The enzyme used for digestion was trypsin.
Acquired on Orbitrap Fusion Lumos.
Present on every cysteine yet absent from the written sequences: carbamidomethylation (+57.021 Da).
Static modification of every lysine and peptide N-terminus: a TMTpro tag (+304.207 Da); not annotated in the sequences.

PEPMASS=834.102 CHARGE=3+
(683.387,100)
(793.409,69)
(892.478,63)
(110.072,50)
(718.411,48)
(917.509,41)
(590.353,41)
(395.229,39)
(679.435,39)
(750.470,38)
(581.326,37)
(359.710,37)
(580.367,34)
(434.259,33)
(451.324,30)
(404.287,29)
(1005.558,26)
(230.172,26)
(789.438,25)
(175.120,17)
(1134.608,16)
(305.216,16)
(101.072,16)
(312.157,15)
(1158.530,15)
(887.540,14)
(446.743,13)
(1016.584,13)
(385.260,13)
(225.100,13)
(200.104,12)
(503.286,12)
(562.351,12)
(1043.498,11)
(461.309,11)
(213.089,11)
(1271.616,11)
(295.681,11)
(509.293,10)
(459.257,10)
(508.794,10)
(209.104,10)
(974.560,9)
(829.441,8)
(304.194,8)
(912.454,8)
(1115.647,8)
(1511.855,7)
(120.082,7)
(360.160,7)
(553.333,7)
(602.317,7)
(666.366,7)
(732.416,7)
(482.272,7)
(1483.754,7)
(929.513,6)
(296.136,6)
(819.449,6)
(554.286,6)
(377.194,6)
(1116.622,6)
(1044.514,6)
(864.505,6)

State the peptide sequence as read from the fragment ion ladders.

The precursor m/z of 834.102 at charge 3+ translates to a neutral mass of 2499.284 Da.

Take water plus a proton (19.018) as the start and read the y series from the C-terminus:
y1 451.324: +432.306 = K(+304.21)
y2 580.367: +129.043 = E
y3 679.435: +99.068 = V
y4 750.470: +71.035 = A
y5 887.540: +137.070 = H
y6 974.560: +87.020 = S
Final y -> MH+: 1525.73 = an unassigned stretch

The b ladder begins at 1.007 (a proton) and is read from the N-terminus:
b1 434.259: +433.252 = E with the terminal +304.21
b2 581.326: +147.067 = F
b4 793.409: +212.083 = a gap that may be D + P (this step gives no order)
b5 892.478: +99.069 = V
b6 1005.558: +113.080 = L/I
b7 1134.608: +129.050 = E

The complement of y 974.560 lies 392.13 from b 1134.608: an unassigned stretch

That gives EF<212.083>VLE<392.13>SHAVEK; these steps do not settle the rest. L = Leu or Ile.

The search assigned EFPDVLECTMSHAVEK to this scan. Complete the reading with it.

212.083 Da is PD, whose residues add up to 212.080.
392.13 Da is C(+57.02)TM, whose residues add up to 392.119.
Its calculated mass is 2499.263 Da, and the precursor gives 2499.284.

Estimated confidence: 99%
Assigned peaks: 110.072 imm. H; 120.082 imm. F; 296.136 int. SHA; 305.216 cleaved tag; 312.157 int. PDV; 360.160 int. FPD; 434.259 b1; 451.324 y1; 553.333 a2; 554.286 int. PDVLE; 562.351 y2-H2O; 580.367 y2; 581.326 b2; 679.435 y3; 750.470 y4; 793.409 b4; 887.540 y5; 892.478 b5; 974.560 y6; 1005.558 b6; 1134.608 b7